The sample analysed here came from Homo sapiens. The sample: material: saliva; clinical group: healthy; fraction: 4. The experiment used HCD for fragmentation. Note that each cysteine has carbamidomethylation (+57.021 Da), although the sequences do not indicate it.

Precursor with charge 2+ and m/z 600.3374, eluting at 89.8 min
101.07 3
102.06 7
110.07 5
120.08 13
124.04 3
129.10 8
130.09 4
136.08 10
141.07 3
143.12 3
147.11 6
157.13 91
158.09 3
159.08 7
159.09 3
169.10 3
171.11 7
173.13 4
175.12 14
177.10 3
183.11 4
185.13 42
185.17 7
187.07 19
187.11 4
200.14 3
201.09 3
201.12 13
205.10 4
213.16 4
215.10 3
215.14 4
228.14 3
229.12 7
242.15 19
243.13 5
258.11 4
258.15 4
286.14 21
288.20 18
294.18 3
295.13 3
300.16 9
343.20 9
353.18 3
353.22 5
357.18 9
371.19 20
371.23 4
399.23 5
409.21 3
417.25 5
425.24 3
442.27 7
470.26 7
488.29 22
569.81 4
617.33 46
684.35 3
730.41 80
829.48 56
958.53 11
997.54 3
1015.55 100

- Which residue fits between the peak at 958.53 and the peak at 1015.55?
  Gap: 57.02 | Match: glycine (G) | Residue mass: 57.02

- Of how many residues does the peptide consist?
  The peptide is 11 residues long.

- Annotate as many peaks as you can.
  175.12	y(1) +R
288.20	y(2) +L
417.25	y(3) +E
488.29	y(4) +A
617.33	y(5) +E
730.41	y(6) +I
829.48	y(7) +V
958.53	y(8) +E
1015.55	y(9) +G
185.13	b(2) +AL
242.15	b(3) +G
371.19	b(4) +E
470.26	b(5) +V
158.09	y(1)-NH3
997.54	y(9)-H2O
353.18	b(4)-H2O
157.13	a(2)
343.20	a(4)
442.27	a(5)
143.12	internal LG-CO
159.08	internal GE-CO
171.11	internal LG
185.17	internal VI-CO
187.07	internal GE
201.09	internal EA
201.12	internal EV-CO
213.16	internal VI
215.14	internal IE-CO
229.12	internal EV
243.13	internal IE
286.14	internal GEV
300.16	internal LGE
399.23	internal LGEV
102.06	imm. E

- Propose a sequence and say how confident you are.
  ALGEVIEAELR, 0.99

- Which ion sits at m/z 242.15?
  mz=242.15; ion=b(3); description=the first 3 residues (ALG), charge 1+

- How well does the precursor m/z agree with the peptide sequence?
  The theoretical m/z is 600.3352, which gives an error of +3.7 ppm.

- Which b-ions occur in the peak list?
  b2, b3, b4 and b5.

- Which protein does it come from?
  Phenylalanine--tRNA ligase alpha subunit (FARSA, Q9Y285), residues 46 to 56.